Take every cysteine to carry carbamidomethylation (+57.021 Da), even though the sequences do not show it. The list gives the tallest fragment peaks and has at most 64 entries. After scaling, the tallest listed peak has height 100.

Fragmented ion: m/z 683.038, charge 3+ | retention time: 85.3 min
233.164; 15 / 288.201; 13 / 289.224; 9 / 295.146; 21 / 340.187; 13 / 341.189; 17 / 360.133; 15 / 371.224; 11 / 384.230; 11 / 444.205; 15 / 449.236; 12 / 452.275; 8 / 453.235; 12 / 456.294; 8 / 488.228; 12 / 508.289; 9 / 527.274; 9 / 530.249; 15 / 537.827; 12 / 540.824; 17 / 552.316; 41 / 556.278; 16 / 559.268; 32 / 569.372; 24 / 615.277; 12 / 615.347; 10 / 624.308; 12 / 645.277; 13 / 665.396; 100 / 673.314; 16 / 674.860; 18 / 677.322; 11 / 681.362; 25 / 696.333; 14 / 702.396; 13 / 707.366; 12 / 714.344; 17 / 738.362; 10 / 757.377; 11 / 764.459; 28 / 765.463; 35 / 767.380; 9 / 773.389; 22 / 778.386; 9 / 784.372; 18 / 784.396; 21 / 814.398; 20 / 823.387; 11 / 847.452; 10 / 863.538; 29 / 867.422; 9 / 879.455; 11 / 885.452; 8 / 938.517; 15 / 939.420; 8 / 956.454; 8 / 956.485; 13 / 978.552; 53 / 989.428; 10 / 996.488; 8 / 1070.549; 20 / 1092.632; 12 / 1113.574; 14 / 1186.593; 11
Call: ATPIENSTAAIDVVLTYLR
P(correct): 90%
Modifications: none | Intensity explained: 34% | Backbone bonds with an ion: 8 of 18 | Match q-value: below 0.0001 | Residues the ladder does not order: A1-T8, T16-Y17, L18-R19
Assignments: y2 at 288.201, y4 at 552.316, y5 at 665.396, y6 at 764.459, y7 at 863.538, y8 at 978.552, b8 at 814.398, b10 at 956.454, y13-18(2+) at 702.396, b7-17 at 696.333, b9-18 at 867.422, b10-17 at 939.420, int PIE at 340.187, int IENS at 444.205

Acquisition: Species of origin: Flavobacterium johnsoniae. Experimental condition: medium: CYE medium. enzyme=trypsin. Measured on timsTOF Pro.